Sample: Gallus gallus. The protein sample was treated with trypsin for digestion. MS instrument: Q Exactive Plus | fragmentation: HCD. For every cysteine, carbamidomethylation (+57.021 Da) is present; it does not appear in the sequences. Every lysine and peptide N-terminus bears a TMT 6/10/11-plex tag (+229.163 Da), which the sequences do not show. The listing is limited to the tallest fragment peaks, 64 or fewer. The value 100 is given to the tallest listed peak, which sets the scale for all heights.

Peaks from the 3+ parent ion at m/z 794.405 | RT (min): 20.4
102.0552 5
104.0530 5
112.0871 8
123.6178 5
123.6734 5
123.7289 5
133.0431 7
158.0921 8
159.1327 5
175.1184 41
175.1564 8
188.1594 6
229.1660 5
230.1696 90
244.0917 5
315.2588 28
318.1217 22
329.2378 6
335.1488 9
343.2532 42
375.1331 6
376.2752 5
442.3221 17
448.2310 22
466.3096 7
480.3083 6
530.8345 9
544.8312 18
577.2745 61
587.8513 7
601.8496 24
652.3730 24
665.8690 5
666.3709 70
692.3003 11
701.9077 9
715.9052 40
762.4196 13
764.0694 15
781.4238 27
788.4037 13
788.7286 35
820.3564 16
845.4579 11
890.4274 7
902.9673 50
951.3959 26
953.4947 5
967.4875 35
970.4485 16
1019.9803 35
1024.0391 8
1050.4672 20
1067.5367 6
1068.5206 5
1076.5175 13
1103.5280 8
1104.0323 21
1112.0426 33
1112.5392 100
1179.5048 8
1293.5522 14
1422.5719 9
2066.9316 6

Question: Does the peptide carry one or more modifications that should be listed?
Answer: No, none.

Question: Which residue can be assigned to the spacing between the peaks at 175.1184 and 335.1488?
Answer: With a residue mass of 160.0306, cysteine (C) with carbamidomethylation matches the gap of 160.0304.

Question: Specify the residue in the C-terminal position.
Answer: Arginine, R.

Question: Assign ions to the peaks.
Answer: 175.1184 is y1 | 335.1488 is y2 | 448.2310 is y3 | 577.2745 is y4 | 692.3003 is y5 | 820.3564 is y6 | 951.3959 is y7 | 1050.4672 is y8 | 1179.5048 is y9 | 1293.5522 is y10 | 890.4274 is y12^2 | 970.4485 is y13^2 | 1019.9803 is y14^2 | 343.2532 is b1 | 442.3221 is b2 | 480.3083 is b4^2 | 544.8312 is b5^2 | 601.8496 is b6^2 | 666.3709 is b7^2 | 715.9052 is b8^2 | 781.4238 is b9^2 | 845.4579 is b10^2 | 902.9673 is b11^2 | 967.4875 is b12^2 | 1024.0391 is b13^2 | 1104.0323 is b14^2 | 158.0921 is y1-17 | 318.1217 is y2-17 | 315.2588 is a1 | 788.4037 is parent-18^3 | 788.7286 is parent-17^3 | 244.0917 is int(EN) | 375.1331 is int(MQD) | 102.0552 is imm(E) | 104.0530 is imm(M) | 112.0871 is imm(R-17) | 133.0431 is imm(C(cam)) | 230.1696 is whole tag

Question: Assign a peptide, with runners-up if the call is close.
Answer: IVCKENEVMQDEICR (almost certain, 99%)

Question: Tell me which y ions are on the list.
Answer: y1, y2, y3, y4, y5, y6, y7, y8, y9, y10, y12, y13 and y14.

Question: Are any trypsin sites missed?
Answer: Uncut after K4; total 1.

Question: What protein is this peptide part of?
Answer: Microfibril associated protein 5 (MFAP5, A0A8V0ZJH0), residues 134 to 148.

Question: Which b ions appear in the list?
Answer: b1, b2, b4, b5, b6, b7, b8, b9, b10, b11, b12, b13 and b14.